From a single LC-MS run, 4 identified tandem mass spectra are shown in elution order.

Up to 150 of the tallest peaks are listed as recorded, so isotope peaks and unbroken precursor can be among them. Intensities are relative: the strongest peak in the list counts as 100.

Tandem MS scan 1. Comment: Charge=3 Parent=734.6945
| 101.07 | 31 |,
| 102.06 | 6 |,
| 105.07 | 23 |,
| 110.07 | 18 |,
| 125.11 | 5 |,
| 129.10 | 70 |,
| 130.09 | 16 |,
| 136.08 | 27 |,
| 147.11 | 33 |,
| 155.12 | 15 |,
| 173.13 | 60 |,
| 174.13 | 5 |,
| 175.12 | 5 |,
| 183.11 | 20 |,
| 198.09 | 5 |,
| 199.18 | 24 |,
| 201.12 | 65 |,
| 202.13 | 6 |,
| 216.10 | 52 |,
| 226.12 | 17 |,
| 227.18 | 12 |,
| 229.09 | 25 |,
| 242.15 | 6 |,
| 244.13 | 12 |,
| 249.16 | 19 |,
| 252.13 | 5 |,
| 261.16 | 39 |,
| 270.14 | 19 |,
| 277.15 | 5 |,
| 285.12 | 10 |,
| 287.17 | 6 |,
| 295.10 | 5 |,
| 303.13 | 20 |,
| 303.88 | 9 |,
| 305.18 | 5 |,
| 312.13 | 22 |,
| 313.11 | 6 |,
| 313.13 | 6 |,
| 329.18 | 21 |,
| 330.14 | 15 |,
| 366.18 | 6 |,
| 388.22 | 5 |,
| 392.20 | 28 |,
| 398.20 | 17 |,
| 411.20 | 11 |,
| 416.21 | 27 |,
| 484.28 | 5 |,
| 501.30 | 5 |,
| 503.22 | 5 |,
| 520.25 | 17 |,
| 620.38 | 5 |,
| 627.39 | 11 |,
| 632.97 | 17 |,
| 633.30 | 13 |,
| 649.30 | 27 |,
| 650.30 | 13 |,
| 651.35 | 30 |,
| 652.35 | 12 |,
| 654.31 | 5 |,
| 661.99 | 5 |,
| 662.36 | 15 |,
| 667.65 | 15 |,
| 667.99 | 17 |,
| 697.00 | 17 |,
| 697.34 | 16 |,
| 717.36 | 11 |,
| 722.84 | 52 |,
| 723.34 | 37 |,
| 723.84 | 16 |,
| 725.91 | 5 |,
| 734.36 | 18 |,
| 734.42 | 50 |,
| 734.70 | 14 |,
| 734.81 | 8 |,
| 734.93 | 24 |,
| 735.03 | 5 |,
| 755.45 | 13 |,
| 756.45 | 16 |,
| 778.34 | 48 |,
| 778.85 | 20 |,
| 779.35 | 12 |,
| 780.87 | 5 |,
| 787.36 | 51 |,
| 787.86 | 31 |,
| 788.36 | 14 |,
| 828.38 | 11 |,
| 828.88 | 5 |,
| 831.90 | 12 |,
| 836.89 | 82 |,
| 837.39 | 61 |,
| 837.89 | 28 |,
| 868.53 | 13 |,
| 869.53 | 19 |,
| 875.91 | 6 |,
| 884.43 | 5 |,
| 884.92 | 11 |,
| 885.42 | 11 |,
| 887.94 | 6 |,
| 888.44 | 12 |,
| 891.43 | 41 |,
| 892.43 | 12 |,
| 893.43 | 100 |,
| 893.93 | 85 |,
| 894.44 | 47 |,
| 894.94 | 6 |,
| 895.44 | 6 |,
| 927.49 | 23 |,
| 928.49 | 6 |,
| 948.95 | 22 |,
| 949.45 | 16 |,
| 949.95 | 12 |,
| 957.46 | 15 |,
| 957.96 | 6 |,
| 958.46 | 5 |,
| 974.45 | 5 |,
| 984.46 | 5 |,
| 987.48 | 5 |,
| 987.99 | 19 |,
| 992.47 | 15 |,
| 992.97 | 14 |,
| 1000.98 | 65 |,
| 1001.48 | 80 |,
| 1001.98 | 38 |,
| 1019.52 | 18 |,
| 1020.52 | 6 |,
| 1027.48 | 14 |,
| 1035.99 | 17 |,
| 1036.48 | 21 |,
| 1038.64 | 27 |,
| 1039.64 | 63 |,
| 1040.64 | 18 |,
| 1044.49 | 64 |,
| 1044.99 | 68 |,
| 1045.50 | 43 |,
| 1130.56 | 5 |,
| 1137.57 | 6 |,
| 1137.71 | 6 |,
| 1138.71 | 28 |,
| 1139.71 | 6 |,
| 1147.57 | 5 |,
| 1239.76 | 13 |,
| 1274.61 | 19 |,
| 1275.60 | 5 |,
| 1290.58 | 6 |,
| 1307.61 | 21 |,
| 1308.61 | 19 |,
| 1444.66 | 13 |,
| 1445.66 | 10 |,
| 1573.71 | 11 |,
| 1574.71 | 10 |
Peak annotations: 147.11 y1; 261.16 y2; 392.20 y3; 520.25 y4; 649.30 y5; 778.34 y6; 891.43 y7; 1019.52 y8; 1147.57 y9; 1307.61 y10; 654.31 y10^2+; 1444.66 y11; 722.84 y11^2+; 1573.71 y12; 787.36 y12^2+; 836.89 y13^2+; 893.43 y14^2+; 957.46 y15^2+; 1000.98 y16^2+; 667.65 y16^3+; 1044.49 y17^2+; 201.12 b2; 416.21 b4; 129.10 y1-18; 130.09 y1-17; 244.13 y2-17; 503.22 y4-17; 1130.56 y9-17; 1290.58 y10-17; 828.38 y13-17^2+; 884.43 y14-18^2+; 884.92 y14-17^2+; 948.95 y15-17^2+; 992.47 y16-17^2+; 1035.99 y17-17^2+; 183.11 b2-18; 270.14 b3-18; 398.20 b4-18; 173.13 a2; 388.22 a4; 734.36 precursor^3+; 198.09 int. SQ-18; 216.10 int. SQ; 242.15 int. QL; 285.12 int. SSQ-18; 303.13 int. SSQ; 329.18 int. SQL; 366.18 int. VEH; 101.07 Imm-Q; 102.06 Imm-E; 110.07 Imm-H; 174.13 a2 isotope; 202.13 b2 isotope; 650.30 y5 isotope; 667.99 y16^3+ isotope; 723.34 y11^2+ isotope; 723.84 y11^2+ 2nd isotope; 734.70 precursor^3+ isotope; 735.03 precursor^3+ 2nd isotope; 779.35 y6 isotope; 787.86 y12^2+ isotope; 788.36 y12^2+ 2nd isotope; 828.88 y13-17^2+ isotope; 837.39 y13^2+ isotope; 837.89 y13^2+ 2nd isotope; 885.42 y14-17^2+ isotope; 892.43 y7 isotope; 893.93 y14^2+ isotope; 894.44 y14^2+ 2nd isotope; 894.94 y14^2+ 3rd isotope; 949.45 y15-17^2+ isotope; 949.95 y15-17^2+ 2nd isotope; 957.96 y15^2+ isotope; 958.46 y15^2+ 2nd isotope; 992.97 y16-17^2+ isotope; 1001.48 y16^2+ isotope; 1001.98 y16^2+ 2nd isotope; 1020.52 y8 isotope; 1044.99 y17^2+ isotope; 1045.50 y17^2+ 2nd isotope; 1308.61 y10 isotope; 1445.66 y11 isotope; 1574.71 y12 isotope
ID: LSSQLVEHC[+57.0215]QKLEEQMNK isolated at M+1 (confidence 0.99)

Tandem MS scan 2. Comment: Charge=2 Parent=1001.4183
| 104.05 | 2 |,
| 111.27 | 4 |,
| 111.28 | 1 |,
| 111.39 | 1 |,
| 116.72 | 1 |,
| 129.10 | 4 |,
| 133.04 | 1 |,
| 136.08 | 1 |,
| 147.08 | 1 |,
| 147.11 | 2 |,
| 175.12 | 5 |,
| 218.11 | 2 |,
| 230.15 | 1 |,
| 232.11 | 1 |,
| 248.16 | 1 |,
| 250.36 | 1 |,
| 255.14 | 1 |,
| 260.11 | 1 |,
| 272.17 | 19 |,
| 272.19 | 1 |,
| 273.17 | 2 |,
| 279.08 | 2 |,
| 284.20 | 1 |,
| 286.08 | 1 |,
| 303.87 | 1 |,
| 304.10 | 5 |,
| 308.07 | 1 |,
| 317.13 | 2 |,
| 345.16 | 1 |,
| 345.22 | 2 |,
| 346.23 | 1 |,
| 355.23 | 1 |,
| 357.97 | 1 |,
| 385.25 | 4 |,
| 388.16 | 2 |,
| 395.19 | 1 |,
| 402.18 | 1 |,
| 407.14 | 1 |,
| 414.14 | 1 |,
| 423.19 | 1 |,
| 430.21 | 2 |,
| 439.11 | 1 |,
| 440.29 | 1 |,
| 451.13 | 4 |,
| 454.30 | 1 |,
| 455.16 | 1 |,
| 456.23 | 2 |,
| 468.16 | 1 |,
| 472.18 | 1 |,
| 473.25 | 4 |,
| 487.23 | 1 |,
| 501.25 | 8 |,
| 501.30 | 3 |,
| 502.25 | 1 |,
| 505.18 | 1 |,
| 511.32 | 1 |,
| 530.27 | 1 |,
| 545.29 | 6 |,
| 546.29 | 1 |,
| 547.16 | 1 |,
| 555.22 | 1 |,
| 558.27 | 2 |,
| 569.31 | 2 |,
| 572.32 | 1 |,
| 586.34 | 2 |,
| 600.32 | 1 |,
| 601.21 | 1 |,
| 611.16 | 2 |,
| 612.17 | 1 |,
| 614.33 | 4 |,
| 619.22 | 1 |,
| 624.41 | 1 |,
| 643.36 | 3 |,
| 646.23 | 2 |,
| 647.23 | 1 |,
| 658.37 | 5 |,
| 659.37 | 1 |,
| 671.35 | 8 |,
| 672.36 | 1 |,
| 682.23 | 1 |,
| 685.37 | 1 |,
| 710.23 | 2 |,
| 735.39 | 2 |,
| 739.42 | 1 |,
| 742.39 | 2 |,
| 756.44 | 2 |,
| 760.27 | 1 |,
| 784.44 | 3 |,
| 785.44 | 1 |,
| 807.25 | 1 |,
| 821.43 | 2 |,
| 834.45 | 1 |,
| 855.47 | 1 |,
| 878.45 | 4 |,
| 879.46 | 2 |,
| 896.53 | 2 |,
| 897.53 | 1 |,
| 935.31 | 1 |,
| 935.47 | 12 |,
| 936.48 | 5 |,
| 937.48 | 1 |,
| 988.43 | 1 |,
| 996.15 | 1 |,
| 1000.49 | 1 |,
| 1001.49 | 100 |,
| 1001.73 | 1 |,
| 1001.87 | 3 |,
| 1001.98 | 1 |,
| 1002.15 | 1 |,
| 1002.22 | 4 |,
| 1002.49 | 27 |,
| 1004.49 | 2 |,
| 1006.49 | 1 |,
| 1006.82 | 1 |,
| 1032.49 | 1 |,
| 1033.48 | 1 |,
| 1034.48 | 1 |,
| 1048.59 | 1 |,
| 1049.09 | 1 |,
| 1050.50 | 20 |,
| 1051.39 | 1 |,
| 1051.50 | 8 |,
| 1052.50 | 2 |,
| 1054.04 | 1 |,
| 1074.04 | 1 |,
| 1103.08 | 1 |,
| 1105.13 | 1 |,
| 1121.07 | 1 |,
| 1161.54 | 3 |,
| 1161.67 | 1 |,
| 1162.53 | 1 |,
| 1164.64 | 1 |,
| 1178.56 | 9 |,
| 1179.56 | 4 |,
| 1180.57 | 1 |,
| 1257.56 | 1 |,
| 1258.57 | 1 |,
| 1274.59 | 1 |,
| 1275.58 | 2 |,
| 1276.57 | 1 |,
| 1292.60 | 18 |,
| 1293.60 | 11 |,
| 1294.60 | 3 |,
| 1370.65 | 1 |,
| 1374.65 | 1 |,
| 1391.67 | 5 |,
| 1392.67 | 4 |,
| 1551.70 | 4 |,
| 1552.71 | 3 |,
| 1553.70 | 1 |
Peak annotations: 175.12 y1; 272.17 y2; 385.25 y3; 545.29 y4; 658.37 y5; 821.43 y6; 878.45 y7; 935.47 y8; 1050.50 y9; 1178.56 y10; 1292.60 y11; 1391.67 y12; 1551.70 y13; 304.10 b3; 451.13 b4; 611.16 b5; 710.23 b6; 255.14 y2-17; 1033.48 y9-17; 1161.54 y10-17; 1275.58 y11-17; 1374.65 y12-17; 286.08 b3-18; 547.16 b5-64; 646.23 b6-64; 760.27 b7-64; 807.25 b7-17; 935.31 b8-17; 682.23 a6; 232.11 int. C[+57.0215]V-28; 260.11 int. C[+57.0215]V; 279.08 int. MM[+15.9949]; 308.07 int. M[+15.9949]C[+57.0215]; 407.14 int. M[+15.9949]C[+57.0215]V; 439.11 int. MM[+15.9949]C[+57.0215]; 104.05 Imm-M; 133.04 Imm-C(cam); 136.08 Imm-Y; 273.17 y2 isotope; 546.29 y4 isotope; 612.17 b5 isotope; 647.23 b6-64 isotope; 659.37 y5 isotope; 879.46 y7 isotope; 936.48 y8 isotope; 937.48 y8 2nd isotope; 1034.48 y9-17 isotope; 1051.50 y9 isotope; 1052.50 y9 2nd isotope; 1162.53 y10-17 isotope; 1179.56 y10 isotope; 1180.57 y10 2nd isotope; 1293.60 y11 isotope; 1294.60 y11 2nd isotope; 1392.67 y12 isotope; 1552.71 y13 isotope; 1553.70 y13 2nd isotope
ID: GDMM[+15.9949]C[+57.0215]VNQN[+0.9840]GGYLC[+57.0215]IPR (confidence 0.99)

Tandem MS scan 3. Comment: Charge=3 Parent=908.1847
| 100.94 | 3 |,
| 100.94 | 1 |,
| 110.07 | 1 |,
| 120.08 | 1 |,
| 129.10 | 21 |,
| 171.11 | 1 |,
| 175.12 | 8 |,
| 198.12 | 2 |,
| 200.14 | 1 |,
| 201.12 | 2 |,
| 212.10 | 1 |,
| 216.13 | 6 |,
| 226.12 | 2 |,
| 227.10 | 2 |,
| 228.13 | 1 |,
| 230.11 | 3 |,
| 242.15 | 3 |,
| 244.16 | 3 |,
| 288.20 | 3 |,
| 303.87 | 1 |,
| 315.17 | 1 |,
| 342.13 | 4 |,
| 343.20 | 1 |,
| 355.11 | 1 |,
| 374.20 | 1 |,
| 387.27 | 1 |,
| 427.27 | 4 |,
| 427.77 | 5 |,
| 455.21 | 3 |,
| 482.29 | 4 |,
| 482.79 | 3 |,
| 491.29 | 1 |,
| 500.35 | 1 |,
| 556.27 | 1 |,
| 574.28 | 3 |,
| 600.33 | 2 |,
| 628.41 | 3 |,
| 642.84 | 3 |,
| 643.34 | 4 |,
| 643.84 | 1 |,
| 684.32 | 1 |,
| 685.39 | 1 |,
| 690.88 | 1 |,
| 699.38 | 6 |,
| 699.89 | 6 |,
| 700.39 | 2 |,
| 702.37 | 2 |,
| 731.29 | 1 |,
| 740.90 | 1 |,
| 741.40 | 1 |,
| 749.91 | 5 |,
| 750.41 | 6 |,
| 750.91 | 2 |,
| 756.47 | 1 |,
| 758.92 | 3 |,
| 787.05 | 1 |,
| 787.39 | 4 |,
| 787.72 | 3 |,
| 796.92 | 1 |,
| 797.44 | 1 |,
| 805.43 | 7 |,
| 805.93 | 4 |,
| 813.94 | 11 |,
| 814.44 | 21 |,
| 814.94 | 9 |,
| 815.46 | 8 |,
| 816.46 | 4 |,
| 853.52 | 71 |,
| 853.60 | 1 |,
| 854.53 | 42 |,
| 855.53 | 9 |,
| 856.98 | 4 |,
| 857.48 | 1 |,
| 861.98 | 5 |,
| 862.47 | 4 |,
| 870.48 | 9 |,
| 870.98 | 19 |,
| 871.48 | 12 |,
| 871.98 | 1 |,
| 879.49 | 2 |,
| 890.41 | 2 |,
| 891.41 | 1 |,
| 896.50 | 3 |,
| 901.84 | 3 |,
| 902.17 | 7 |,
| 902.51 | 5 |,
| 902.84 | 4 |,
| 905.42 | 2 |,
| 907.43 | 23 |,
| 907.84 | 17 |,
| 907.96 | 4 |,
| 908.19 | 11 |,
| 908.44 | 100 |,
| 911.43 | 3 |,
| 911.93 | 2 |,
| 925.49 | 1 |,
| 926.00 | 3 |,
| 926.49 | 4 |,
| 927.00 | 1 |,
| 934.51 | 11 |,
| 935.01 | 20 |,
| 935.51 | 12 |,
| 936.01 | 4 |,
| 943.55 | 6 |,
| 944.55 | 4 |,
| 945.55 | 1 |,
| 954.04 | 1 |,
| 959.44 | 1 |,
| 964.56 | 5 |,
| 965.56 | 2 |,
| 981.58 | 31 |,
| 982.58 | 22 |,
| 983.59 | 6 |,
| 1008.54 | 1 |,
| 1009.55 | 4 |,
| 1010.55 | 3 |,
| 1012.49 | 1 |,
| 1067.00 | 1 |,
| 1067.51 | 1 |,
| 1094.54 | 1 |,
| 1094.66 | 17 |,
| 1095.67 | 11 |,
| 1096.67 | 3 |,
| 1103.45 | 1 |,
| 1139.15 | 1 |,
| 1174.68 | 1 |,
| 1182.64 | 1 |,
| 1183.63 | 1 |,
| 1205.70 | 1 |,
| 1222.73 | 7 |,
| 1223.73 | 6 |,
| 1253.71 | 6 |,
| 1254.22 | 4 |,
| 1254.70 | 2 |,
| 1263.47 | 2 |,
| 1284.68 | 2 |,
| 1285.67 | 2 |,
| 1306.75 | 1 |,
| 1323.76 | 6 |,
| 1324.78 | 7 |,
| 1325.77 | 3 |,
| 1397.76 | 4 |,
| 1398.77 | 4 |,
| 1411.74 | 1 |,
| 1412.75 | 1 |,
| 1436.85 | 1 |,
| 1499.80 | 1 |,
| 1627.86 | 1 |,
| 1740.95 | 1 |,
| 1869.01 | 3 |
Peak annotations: 175.12 y1; 288.20 y2; 387.27 y3; 500.35 y4; 628.41 y5; 756.47 y6; 853.52 y7; 427.27 y7^2+; 981.58 y8; 491.29 y8^2+; 1094.66 y9; 1222.73 y10; 1323.76 y11; 1436.85 y12; 216.13 b2; 374.20 b4; 574.28 b6; 702.37 b7; 815.46 b8; 943.55 b9; 1284.68 b12; 642.84 b12^2+; 1397.76 b13; 699.38 b13^2+; 749.91 b14^2+; 813.94 b15^2+; 870.48 b16^2+; 934.51 b17^2+; 964.56 y8-17; 1205.70 y10-17; 1306.75 y11-17; 198.12 b2-18; 556.27 b6-18; 797.44 b8-18; 690.88 b13-17^2+; 740.90 b14-18^2+; 805.43 b15-17^2+; 861.98 b16-17^2+; 926.00 b17-17^2+; 901.84 precursor-17^3+; 212.10 int. TQ-18; 226.12 int. QP; 227.10 int. PE; 230.11 int. TQ; 242.15 int. QI; 342.13 int. PED; 343.20 int. ITQ; 455.21 int. PEDI; 684.32 int. PEDITQ; 427.77 y7^2+ isotope; 643.34 b12^2+ isotope; 643.84 b12^2+ 2nd isotope; 699.89 b13^2+ isotope; 700.39 b13^2+ 2nd isotope; 741.40 b14-18^2+ isotope; 750.41 b14^2+ isotope; 750.91 b14^2+ 2nd isotope; 805.93 b15-17^2+ isotope; 814.44 b15^2+ isotope; 814.94 b15^2+ 2nd isotope; 816.46 b8 isotope; 854.53 y7 isotope; 855.53 y7 2nd isotope; 862.47 b16-17^2+ isotope; 870.98 b16^2+ isotope; 871.48 b16^2+ 2nd isotope; 871.98 b16^2+ 3rd isotope; 902.17 precursor-17^3+ isotope; 902.51 precursor-17^3+ 2nd isotope; 902.84 precursor-17^3+ 3rd isotope; 926.49 b17-17^2+ isotope; 927.00 b17-17^2+ 2nd isotope; 935.01 b17^2+ isotope; 935.51 b17^2+ 2nd isotope; 936.01 b17^2+ 3rd isotope; 944.55 b9 isotope; 945.55 b9 2nd isotope; 965.56 y8-17 isotope; 982.58 y8 isotope; 983.59 y8 2nd isotope; 1095.67 y9 isotope; 1096.67 y9 2nd isotope; 1223.73 y10 isotope; 1285.67 b12 isotope; 1324.78 y11 isotope; 1325.77 y11 2nd isotope; 1398.77 b13 isotope
ID: SKGTAEKLKPEDITQIQPQQLVLR isolated at M+2 (confidence 0.99)

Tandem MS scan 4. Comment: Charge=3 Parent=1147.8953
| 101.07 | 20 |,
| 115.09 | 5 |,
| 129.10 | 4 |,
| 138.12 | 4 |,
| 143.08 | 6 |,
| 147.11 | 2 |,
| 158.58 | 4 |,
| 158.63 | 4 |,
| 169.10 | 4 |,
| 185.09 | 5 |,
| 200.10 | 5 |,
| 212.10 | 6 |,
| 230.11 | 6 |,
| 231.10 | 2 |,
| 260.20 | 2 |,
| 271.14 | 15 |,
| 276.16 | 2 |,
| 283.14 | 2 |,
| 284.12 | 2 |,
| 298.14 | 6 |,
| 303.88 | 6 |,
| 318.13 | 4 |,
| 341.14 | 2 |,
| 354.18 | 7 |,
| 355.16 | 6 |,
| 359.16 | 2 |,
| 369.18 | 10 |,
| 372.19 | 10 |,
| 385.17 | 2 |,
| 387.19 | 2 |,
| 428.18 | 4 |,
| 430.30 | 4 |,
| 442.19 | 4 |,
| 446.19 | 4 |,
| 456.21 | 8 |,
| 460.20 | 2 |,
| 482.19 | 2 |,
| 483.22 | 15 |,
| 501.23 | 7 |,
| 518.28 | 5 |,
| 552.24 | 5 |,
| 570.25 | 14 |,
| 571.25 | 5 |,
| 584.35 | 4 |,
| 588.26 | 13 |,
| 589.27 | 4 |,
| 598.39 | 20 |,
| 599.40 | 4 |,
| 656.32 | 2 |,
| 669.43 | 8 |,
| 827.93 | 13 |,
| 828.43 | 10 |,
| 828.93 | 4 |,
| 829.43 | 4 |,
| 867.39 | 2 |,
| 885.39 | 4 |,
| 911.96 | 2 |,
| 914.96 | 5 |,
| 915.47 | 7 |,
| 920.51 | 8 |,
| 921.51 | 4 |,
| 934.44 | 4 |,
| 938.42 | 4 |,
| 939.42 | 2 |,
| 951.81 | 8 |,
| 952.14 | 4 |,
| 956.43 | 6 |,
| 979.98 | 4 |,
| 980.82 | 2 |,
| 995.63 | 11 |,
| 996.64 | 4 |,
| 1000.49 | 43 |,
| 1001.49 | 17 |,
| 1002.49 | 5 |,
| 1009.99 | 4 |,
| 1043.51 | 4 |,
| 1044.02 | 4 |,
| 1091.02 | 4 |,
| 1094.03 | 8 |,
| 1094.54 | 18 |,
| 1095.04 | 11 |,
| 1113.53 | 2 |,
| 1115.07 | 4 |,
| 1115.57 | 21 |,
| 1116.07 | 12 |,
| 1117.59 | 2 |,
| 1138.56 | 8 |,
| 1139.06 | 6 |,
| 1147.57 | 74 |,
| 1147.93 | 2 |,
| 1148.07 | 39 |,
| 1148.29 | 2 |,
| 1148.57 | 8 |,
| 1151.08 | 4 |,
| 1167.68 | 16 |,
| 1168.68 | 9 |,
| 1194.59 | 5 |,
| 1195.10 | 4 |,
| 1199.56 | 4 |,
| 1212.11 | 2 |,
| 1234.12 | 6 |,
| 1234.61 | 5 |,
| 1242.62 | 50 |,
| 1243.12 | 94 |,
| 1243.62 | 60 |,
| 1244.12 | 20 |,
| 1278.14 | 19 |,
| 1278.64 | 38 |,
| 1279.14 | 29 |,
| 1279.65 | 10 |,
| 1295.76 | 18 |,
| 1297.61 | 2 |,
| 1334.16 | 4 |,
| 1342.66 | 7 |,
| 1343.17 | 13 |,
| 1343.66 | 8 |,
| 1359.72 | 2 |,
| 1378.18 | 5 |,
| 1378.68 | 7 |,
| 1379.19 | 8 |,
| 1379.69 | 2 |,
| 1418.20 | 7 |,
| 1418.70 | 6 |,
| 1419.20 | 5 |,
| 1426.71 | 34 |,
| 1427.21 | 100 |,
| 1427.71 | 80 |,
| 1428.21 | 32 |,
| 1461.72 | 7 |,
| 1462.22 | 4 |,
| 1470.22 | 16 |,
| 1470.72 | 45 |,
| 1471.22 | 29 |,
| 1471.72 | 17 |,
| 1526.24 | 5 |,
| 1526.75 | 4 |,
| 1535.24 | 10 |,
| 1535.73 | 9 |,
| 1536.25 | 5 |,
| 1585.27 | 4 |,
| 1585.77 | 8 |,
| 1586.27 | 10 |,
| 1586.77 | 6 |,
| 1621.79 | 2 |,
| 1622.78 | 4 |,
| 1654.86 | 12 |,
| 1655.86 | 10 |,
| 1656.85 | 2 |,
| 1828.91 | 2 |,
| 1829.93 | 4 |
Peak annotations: 147.11 y1; 260.20 y2; 430.30 y4; 598.39 y6; 669.43 y7; 995.63 y10; 1167.68 y12; 584.35 y12^2+; 1654.86 y17; 827.93 y17^2+; 1828.91 y19; 914.96 y19^2+; 1043.51 y21^2+; 1094.03 y22^2+; 1242.62 y25^2+; 1278.14 y26^2+; 1342.66 y27^2+; 1378.18 y28^2+; 1426.71 y29^2+; 1470.22 y30^2+; 1585.27 y32^2+; 143.08 b2; 271.14 b3; 372.19 b4; 501.23 b5; 588.26 b6; 885.39 b9; 956.43 b10; 129.10 y1-18; 1234.12 y25-17^2+; 1334.16 y27-17^2+; 1418.20 y29-17^2+; 1461.72 y30-17^2+; 1526.24 y31-17^2+; 354.18 b4-18; 355.16 b4-17; 483.22 b5-18; 570.25 b6-18; 867.39 b9-18; 938.42 b10-18; 115.09 a2; 298.14 int. PAE; 318.13 int. TES; 341.14 int. QTE-18; 359.16 int. QTE; 369.18 int. PAEA; 385.17 int. ESPA; 446.19 int. QTES; 656.32 int. PSLTQE; 101.07 Imm-Q; 571.25 b6-18 isotope; 589.27 b6 isotope; 599.40 y6 isotope; 828.43 y17^2+ isotope; 828.93 y17^2+ 2nd isotope; 829.43 y17^2+ 3rd isotope; 915.47 y19^2+ isotope; 939.42 b10-18 isotope; 996.64 y10 isotope; 1044.02 y21^2+ isotope; 1094.54 y22^2+ isotope; 1095.04 y22^2+ 2nd isotope; 1168.68 y12 isotope; 1234.61 y25-17^2+ isotope; 1243.12 y25^2+ isotope; 1243.62 y25^2+ 2nd isotope; 1244.12 y25^2+ 3rd isotope; 1278.64 y26^2+ isotope; 1279.14 y26^2+ 2nd isotope; 1279.65 y26^2+ 3rd isotope; 1343.17 y27^2+ isotope; 1343.66 y27^2+ 2nd isotope; 1378.68 y28^2+ isotope; 1379.19 y28^2+ 2nd isotope; 1379.69 y28^2+ 3rd isotope; 1418.70 y29-17^2+ isotope; 1419.20 y29-17^2+ 2nd isotope; 1427.21 y29^2+ isotope; 1427.71 y29^2+ 2nd isotope; 1428.21 y29^2+ 3rd isotope; 1462.22 y30-17^2+ isotope; 1470.72 y30^2+ isotope; 1471.22 y30^2+ 2nd isotope; 1471.72 y30^2+ 3rd isotope; 1526.75 y31-17^2+ isotope; 1585.77 y32^2+ isotope; 1586.27 y32^2+ 2nd isotope; 1586.77 y32^2+ 3rd isotope; 1655.86 y17 isotope; 1656.85 y17 2nd isotope; 1829.93 y19 isotope
ID: AAQTESPAEAPSLTQESSPGSMDGDRAVAPAGILK isolated at M+2 (confidence 0.99)

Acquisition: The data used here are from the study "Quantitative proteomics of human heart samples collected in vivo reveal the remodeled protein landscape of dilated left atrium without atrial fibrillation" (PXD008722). The sample was sourced from Homo sapiens. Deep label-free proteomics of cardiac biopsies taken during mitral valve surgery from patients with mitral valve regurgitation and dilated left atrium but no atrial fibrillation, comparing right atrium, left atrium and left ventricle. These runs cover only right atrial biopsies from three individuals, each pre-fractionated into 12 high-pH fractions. The digestion used trypsin. Fragmentation was carried out by HCD, with Q Exactive as the instrument.